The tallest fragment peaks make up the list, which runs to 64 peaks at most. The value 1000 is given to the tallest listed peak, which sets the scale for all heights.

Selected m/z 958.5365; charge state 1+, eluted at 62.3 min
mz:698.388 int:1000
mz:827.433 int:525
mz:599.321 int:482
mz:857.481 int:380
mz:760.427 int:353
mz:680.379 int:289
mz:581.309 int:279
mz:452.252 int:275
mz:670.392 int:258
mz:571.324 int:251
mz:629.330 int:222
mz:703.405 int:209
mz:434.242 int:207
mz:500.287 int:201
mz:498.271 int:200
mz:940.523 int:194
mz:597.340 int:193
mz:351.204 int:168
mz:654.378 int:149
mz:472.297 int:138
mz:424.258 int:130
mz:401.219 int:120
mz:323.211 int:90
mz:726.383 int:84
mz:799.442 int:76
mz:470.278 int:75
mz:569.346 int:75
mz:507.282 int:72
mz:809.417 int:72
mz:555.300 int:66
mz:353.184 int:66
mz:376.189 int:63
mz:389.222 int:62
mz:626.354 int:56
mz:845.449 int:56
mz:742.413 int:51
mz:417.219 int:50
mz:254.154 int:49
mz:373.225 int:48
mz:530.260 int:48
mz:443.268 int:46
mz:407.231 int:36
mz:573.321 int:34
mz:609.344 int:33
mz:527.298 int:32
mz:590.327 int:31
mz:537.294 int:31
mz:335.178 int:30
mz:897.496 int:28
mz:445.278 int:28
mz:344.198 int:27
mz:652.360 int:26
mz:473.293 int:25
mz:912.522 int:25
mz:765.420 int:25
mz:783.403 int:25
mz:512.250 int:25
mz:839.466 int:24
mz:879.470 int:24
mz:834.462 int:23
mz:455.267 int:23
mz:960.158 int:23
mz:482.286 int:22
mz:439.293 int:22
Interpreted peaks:
  254.154 internal GPV
  344.198 internal PVF
  351.204 internal PGPV
  353.184 b4
  376.189 internal FVE
  401.219 internal GPVF
  424.258 a5
  434.242 b5-H2O
  443.268 internal PVFV
  452.252 b5
  498.271 internal PGPVF
  507.282 y4
  571.324 a6
  581.309 b6-H2O
  597.340 internal PGPVFV
  599.321 b6
  670.392 a7
  680.379 b7-H2O
  698.388 b7
  703.405 y6
  742.413 y7-H2O
  760.427 y7
  799.442 a8
  809.417 b8-H2O
  827.433 b8
  839.466 y8-H2O
  857.481 y8
  940.523 prec-H2O
Top hit: TPGPVFVEL
Certainty: high
Modified residues: none
Formula: C46H71N9O13
Mass error: +12.6 ppm
Matched intensity: 75%
Cleavages seen: 8 of 8
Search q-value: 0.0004
Order not shown by the fragments: none

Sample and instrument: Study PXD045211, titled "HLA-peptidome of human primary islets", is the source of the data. The sample was sourced from Homo sapiens. Conditions of this sample: material: pancreatic islets; clinical group: non-diabetic donor; treatment: none (untreated); extract: HLA class I-bound peptides (W6/32 immunoprecipitation). The workflow contained no protease digestion step. Spectra were acquired on timsTOF SCP.